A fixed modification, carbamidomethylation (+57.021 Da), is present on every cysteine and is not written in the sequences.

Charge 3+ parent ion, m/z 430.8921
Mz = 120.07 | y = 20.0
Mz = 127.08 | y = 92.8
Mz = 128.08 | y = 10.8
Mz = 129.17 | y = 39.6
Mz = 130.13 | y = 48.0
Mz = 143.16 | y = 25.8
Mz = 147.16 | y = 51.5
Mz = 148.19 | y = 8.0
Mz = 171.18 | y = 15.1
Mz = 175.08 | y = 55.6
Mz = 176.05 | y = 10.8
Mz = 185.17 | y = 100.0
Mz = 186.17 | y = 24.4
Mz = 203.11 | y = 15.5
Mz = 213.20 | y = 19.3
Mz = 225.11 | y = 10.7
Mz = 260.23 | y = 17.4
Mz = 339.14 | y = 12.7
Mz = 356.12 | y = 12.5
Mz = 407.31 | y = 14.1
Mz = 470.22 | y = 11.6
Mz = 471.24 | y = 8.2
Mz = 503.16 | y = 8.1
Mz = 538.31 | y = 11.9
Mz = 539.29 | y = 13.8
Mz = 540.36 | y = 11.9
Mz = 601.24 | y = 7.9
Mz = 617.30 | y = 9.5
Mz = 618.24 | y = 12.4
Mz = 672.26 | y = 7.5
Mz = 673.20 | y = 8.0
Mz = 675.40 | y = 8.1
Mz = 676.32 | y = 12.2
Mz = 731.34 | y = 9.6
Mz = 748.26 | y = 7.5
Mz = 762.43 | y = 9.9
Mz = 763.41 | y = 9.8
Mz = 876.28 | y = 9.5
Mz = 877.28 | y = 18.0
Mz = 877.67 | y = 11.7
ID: IVAMNSHMFLK (prob. 99%)
Molecular formula: C58H95N15O14S2
Mass error: -6.2 ppm
Cleavages seen: 7 of 10
Source protein: rRNA 2'-O-methyltransferase fibrillarin (AB1Y20_006430, A0AB34J2Q3)
Protein positions: 296-306
Measured neutral mass: 1289.654 Da
Residues the ladder does not order: I1-V2, A3-N5
Peak assignments:
147.16  y1
260.23  y2
407.31  y3
538.31  y4
675.40  y5
762.43  y6
213.20  b2
129.17  y1-H2O
130.13  y1-NH3
185.17  a2
120.07  F immonium

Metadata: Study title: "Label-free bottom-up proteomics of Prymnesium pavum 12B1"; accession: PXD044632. The sample analysed here came from Prymnesium parvum. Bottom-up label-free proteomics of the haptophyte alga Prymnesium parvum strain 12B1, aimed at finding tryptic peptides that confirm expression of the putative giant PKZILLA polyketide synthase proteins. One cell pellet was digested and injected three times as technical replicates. Sample conditions: strain: 12B1; material: lyophilized cell pellet; extract: tryptic peptides (urea/SDS lysate). The protein sample was treated with trypsin for digestion. MS2 spectra: HCD, acquired on Orbitrap Fusion. MS2 resolution: low (0.5 m/z tolerance).